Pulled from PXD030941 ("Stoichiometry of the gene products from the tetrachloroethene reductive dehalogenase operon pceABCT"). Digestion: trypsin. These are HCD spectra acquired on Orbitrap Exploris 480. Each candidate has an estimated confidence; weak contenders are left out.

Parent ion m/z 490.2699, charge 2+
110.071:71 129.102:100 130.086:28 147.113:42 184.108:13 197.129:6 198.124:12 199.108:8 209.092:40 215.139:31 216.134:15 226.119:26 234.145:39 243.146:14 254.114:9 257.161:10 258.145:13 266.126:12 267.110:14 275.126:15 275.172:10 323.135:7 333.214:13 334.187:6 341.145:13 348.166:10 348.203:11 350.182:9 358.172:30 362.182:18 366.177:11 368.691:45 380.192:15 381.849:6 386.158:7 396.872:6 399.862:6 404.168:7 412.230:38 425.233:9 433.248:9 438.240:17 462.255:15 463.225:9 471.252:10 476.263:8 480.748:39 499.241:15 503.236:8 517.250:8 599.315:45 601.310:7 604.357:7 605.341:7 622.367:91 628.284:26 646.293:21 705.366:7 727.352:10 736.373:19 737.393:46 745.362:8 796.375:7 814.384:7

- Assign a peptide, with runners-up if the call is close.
  NKDPIHQK (0.99)

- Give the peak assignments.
  110.071 (immonium H) | 129.102 (y1-H2O) | 130.086 (y1-NH3) | 147.113 (y1) | 226.119 (b2-NH3) | 243.146 (b2) | 257.161 (y2-H2O) | 258.145 (y2-NH3) | 275.172 (y2) | 341.145 (b3-NH3) | 348.203 (internal-PIH) | 358.172 (b3) | 412.230 (y3) | 433.248 (y7^2) | 476.263 (internal-PIHQ) | 605.341 (y5-NH3) | 622.367 (y5) | 705.366 (b6) | 737.393 (y6)
Likely also present: ELHHEVSK, 2+, precursor 489.75. Ions: 234.145 (y2) | 333.214 (y3) | 380.192 (b3) | 462.255 (y4) | 517.250 (b4) | 599.315 (y5) | 646.293 (b5) | 736.373 (y6) | 745.362 (b6)